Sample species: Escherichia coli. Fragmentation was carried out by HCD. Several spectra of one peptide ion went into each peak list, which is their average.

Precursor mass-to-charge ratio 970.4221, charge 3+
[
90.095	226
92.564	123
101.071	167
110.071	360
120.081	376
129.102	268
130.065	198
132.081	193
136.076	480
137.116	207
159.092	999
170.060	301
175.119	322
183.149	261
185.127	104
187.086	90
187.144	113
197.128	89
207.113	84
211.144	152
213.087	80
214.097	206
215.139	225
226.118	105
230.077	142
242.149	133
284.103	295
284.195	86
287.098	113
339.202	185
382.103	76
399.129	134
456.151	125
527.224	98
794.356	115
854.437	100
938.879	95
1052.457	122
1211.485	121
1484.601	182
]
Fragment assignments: immonium W at 159.092, immonium F at 120.081, immonium H at 110.071, y1 at 175.119, b2-NH3 at 284.103, internal-PI-CO at 183.149, internal-PIQ at 339.202, y13 at 1484.601, immonium Q at 101.071, internal-PI at 211.144, internal-ND at 230.077, b3-NH3 at 399.129, internal-IQ at 242.149, b4-NH3 at 456.151, y19++ at 1052.457, y10 at 1211.485, y6 at 794.356, internal-NDG at 287.098, y17-NH3++ at 938.879
Likeliest peptide: WNDGVSFPIQSGHGCLGC(+57.02)AENGFWDR - 60%